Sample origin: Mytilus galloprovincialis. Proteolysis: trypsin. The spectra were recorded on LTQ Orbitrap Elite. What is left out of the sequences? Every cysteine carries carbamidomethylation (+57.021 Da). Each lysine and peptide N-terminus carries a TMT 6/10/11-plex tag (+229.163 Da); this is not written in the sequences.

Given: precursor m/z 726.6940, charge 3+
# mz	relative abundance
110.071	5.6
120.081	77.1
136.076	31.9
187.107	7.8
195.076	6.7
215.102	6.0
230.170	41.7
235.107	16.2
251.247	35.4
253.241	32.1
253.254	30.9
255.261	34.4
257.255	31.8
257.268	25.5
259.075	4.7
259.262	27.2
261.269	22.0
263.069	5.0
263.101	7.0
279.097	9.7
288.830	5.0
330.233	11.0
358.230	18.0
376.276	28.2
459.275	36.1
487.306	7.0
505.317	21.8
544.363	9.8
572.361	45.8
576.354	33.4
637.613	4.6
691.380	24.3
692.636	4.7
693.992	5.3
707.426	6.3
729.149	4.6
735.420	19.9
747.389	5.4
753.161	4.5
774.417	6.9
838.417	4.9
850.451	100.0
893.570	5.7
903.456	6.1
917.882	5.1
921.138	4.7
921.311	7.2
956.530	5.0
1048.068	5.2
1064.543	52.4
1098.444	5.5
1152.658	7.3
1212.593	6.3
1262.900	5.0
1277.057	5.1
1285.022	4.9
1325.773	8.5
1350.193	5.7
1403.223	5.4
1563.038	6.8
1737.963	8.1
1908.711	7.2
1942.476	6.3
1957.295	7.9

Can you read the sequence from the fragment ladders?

Precursor m/z 726.6940 at 3+ works out to 2177.060 Da neutral mass.

y series, read from the C-terminus, starting from water plus a proton (19.018):
y1 376.276: +357.258 = K(+229.16)
y2 505.317: +129.041 = E
y3 576.354: +71.037 = A
y4 691.380: +115.026 = D
y5 838.417: +147.037 = M(+15.99)
What is left from the last y ion to MH+: 1339.65 = an unread stretch

Starting from a proton (1.007), the b series reads from the N-terminus:
b1 358.230: +357.223 = Q with the terminal +229.16
b2 459.275: +101.045 = T
b3 572.361: +113.086 = L/I
b4 735.420: +163.059 = Y
b5 850.451: +115.031 = D
b7 1064.543: +214.092 = a gap, perhaps D + V

Across the two ladders, b 1064.543 to the complement of y 838.417: 276.11 = a gap, perhaps E + F

Putting the steps together: QTLYD[gap 214.092][gap 276.11]M[Oxidation]DAEK. This is not a full sequence. Any L could be I.

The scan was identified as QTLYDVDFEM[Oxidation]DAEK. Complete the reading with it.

- VD: calculated 214.095, observed 214.092
- FE: calculated 276.111, observed 276.11
Whole peptide: calculated 2177.060 Da, measured 2177.060.

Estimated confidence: near certain
Peaks accounted for:
850.451  b_5+
120.081  imm. F
1064.543  b_7+
572.361  b_3+
230.170  intact tag
459.275  b_2+
576.354  y_3+
136.076  imm. Y
376.276  y_1+
691.380  y_4+
505.317  y_2+
735.420  b_4+
358.230  b_1+
235.107  DF-CO internal
330.233  a_1+
544.363  a_3+
279.097  YD internal
187.107  DV-CO internal
487.306  y_2-H2O+
263.101  DF internal
774.417  y_5-CH4SO+
707.426  a_4+
903.456  y_6-CH4SO+
215.102  DV internal
263.069  M[Oxidation]D internal
838.417  y_5+